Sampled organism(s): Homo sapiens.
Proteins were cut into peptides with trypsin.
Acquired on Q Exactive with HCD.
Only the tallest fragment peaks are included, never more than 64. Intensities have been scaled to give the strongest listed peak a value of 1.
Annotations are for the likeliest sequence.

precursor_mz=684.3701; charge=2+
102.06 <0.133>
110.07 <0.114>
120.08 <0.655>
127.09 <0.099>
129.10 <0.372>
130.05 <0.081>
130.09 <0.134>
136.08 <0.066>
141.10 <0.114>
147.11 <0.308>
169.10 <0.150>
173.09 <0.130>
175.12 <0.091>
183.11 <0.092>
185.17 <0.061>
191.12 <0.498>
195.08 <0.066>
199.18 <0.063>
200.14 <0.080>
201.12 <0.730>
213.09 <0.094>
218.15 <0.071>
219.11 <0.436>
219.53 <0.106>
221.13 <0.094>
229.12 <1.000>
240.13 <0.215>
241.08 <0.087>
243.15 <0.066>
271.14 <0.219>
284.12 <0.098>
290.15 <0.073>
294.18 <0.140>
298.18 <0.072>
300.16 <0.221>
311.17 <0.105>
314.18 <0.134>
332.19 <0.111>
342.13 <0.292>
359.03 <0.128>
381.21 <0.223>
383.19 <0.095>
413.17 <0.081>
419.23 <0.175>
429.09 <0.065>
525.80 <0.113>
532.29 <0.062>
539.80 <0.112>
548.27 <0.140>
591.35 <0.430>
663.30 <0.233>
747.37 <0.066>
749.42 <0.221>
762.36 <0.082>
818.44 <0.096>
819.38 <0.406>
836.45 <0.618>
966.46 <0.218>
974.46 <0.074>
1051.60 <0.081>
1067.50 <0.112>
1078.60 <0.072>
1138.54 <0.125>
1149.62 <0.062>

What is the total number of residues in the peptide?
Residues: 12.

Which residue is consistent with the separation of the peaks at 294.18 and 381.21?
Peak-to-peak difference 87.03; matches serine (S), residue mass 87.03.

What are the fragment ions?
- 120.08: imm. F
- 836.45: y8
- 191.12: a2
- 219.11: b2
- 591.35: y5
- 129.10: y1-H2O
- 147.11: y1
- 381.21: y3
- 749.42: y7
- 294.18: y2
- 130.09: y1-NH3
- 539.80: y9++
- 818.44: y8-H2O
- 290.15: b3
- 1078.60: y9
- 298.18: internal-PLS
- 532.29: b4
- 1149.62: y10

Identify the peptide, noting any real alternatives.
AFAK[GG]SGTPLSFK (prob. 99%)

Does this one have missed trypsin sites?
Count: 0.

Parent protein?
Protein NYNRIN (NYNRIN, Q9P2P1), residues 1883 to 1894.

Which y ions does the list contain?
y1, y2, y3, y5, y7, y8, y9 and y10.